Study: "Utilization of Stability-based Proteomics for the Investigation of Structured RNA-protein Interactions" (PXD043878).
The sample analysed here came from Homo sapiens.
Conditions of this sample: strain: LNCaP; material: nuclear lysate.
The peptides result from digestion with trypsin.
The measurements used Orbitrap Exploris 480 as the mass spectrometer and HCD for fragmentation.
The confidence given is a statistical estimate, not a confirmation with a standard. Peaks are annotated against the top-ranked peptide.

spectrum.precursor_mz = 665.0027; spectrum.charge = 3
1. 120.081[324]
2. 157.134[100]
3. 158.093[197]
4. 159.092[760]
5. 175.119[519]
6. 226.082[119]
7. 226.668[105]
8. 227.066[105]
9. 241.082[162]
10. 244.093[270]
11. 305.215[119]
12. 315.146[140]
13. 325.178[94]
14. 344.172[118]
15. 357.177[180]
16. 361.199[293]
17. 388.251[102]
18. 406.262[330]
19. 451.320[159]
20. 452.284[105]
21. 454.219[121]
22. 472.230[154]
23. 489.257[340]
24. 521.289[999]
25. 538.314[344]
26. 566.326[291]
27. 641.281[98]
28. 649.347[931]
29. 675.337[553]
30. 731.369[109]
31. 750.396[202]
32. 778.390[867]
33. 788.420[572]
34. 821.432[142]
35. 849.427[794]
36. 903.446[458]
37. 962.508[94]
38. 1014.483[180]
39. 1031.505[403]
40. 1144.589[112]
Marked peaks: 158.093 -> y1-NH3 | 159.092 -> imm(W) | 175.119 -> y1 | 244.093 -> internal-DQ | 305.215 -> intact tag | 315.146 -> internal-WQ | 344.172 -> y2-NH3 | 357.177 -> internal-IQD | 361.199 -> y2 | 406.262 -> b1 | 472.230 -> y3-NH3 | 489.257 -> y3 | 521.289 -> b2 | 649.347 -> b3 | 675.337 -> y4 | 750.396 -> a4 | 778.390 -> b4 | 788.420 -> y5 | 821.432 -> a5 | 849.427 -> b5 | 903.446 -> y6 | 962.508 -> b6 | 1014.483 -> y7-NH3 | 1031.505 -> y7 | 1144.589 -> y8
Assignment: (tmtpro)-TDQEAIQDLWQWR (prob. 99%)
Modified residues: a TMTpro tag on the N-terminus
Chemical formula: C83[13C]7H134N22[15N]2O27
Precursor error: -8.2 ppm
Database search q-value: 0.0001
From protein: Nucleophosmin (NPM1, P06748)
Order not shown by the fragments: none